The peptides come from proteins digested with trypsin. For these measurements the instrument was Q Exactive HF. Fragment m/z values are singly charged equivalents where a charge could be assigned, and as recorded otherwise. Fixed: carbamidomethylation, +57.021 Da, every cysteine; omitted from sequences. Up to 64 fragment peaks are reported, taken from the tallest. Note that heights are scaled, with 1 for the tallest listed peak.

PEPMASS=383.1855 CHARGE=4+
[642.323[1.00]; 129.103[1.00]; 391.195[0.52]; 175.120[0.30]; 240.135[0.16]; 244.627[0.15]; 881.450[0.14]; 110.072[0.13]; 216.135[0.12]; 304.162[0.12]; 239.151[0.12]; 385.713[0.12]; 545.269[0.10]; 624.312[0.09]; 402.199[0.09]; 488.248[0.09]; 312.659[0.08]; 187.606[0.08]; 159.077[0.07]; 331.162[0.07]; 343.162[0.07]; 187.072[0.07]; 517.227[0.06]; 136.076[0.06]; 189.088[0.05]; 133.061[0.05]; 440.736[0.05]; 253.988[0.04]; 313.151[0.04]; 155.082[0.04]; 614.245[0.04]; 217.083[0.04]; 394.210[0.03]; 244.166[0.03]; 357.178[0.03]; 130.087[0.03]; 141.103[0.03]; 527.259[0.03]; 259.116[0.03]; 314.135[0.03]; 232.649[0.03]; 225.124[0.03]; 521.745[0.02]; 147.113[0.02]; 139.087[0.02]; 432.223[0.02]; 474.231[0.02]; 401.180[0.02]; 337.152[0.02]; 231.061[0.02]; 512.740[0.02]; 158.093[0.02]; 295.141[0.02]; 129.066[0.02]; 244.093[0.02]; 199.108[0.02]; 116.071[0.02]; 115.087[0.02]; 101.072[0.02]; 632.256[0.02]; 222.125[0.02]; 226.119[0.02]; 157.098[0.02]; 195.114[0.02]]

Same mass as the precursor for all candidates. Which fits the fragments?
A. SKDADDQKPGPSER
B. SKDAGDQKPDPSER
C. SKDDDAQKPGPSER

A, sequence SKDADDQKPGPSER.

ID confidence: confident, 98%
Peak annotations:
642.323,y6
391.195,y3
175.120,y1
244.627,y4^2
881.450,y8-NH3
216.135,b2
304.162,y2
385.713,y7^2
545.269,y5
624.312,y6-H2O
402.199,b4
488.248,y4
312.659,y6-H2O^2
159.077,DA-CO internal
331.162,b3
187.072,DA internal
517.227,b5
189.088,SE-CO internal
440.736,y8-H2O^2
313.151,b3-H2O
155.082,PG internal
614.245,b6-H2O
217.083,SE internal
527.259,y5-H2O
259.116,b5^2
314.135,b3-NH3
521.745,b10^2
231.061,DD internal
512.740,b10-H2O^2
158.093,y1-NH3
244.093,DQ internal
199.108,b2-NH3
101.072,immonium Q
632.256,b6